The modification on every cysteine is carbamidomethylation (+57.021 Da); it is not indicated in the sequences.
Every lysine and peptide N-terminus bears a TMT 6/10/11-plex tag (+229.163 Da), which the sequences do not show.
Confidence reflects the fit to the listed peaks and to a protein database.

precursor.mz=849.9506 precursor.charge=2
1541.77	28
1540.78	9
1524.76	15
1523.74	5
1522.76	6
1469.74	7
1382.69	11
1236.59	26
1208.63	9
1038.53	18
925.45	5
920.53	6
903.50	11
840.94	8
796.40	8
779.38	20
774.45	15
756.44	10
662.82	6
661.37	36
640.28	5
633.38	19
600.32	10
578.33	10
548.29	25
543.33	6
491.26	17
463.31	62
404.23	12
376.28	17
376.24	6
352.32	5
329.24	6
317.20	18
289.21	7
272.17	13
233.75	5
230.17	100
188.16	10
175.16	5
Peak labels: y1+ = 376.28, y2+ = 463.31, y3+ = 578.33, y4+ = 796.40, y5+ = 925.45, y6+ = 1038.53, y8+ = 1208.63, y10+ = 1382.69, b1+ = 317.20, b2+ = 404.23, b3+ = 491.26, b4+ = 548.29, b5+ = 661.37, b6+ = 774.45, b7+ = 903.50, b9+ = 1236.59, y4-NH3+ = 779.38, b6-H2O+ = 756.44, a1+ = 289.21, a2+ = 376.24, a5+ = 633.38, p-H2O++ = 840.94, whole tag = 230.17
Top candidate: SSSGLLEW[Dioxidation]DSK
Posterior probability: 90%
PTMs: dioxidation on W8 | Formula: C68[13C]8H121N15[15N]2O26 | Mass error: -0.7 ppm | Share of listed intensity explained: 76% | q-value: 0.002 | Source protein: Heterogeneous nuclear ribonucleoprotein L (Hnrnpl, Q8R081) | Taxon: Mus musculus

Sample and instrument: Sample source (organism): Mus musculus. The sample: strain: C57BL/6J; genotype: wild type. Proteolysis: trypsin. The mass spectrometer was Orbitrap Fusion Lumos.